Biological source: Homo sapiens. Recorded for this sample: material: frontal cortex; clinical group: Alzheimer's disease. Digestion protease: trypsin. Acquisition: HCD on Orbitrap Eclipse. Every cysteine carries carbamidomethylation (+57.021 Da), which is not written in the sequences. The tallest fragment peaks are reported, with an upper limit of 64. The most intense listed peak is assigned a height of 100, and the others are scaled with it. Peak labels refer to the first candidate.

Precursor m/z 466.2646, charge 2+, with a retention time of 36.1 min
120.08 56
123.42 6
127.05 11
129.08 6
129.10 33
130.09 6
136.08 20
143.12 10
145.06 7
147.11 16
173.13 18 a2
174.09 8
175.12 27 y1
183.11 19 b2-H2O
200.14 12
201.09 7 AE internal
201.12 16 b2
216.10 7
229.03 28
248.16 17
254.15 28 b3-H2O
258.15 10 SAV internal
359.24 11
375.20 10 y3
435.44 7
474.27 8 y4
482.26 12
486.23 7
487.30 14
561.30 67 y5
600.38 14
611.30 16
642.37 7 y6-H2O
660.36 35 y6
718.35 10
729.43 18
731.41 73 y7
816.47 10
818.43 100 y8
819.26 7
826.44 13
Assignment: ISAVSVAER
Confidence: very high, 99%
Formula: C39H70N12O14; Monoisotopic mass: 930.5134 Da; Matched intensity: 53%; From protein: ATP-dependent RNA helicase A (DHX9, Q08211); Position in protein: 448-456; Taxon: Homo sapiens; Precursor neutral mass: 930.515 Da; Order not shown by the fragments: A7-E8